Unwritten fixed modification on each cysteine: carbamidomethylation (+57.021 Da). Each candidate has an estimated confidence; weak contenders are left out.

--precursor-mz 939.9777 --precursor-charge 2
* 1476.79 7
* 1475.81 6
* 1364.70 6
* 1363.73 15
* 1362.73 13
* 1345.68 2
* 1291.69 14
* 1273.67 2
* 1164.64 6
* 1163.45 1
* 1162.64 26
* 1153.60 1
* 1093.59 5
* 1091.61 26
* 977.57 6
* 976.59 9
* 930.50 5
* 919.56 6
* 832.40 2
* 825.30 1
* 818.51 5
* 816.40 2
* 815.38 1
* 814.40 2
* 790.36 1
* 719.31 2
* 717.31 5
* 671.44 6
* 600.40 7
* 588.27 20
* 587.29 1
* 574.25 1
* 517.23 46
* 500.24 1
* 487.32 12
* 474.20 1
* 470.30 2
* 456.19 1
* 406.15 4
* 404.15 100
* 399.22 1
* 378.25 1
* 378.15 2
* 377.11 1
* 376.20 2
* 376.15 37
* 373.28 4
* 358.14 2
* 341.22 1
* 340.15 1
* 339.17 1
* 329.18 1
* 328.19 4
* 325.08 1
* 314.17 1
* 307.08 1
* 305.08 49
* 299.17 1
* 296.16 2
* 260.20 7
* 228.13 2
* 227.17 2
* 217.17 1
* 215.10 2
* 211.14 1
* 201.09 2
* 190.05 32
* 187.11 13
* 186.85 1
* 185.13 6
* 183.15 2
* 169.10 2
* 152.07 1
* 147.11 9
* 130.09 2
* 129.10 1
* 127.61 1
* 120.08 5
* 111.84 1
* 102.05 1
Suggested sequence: [Carbamyl]-M[Oxidation]DVLAEANGTFALNLLK
Match probability: 90%
Molecular formula: C82H135N21O27S
Precursor error: -7.9 ppm
Matched intensity: 13%
Backbone bonds with an ion: 9 of 16
Protein's organism: Homo sapiens
Observed mass: 1877.941 Da
Peaks accounted for: 147.11 [y(1)+], 260.20 [y(2)+], 373.28 [y(3)+], 487.32 [y(4)+], 600.40 [y(5)+], 671.44 [y(6)+], 818.51 [y(7)+], 919.56 [y(8)+], 976.59 [y(9)+], 129.10 [y(1)-H2O+], 130.09 [y(1)-NH3+], 470.30 [y(4)-NH3+], 1273.67 [y(12)-NH3+], 102.05 [Imm-E], 120.08 [Imm-F]

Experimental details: Species sampled: Homo sapiens. The peptides result from digestion with trypsin. Method used for fragmentation: HCD.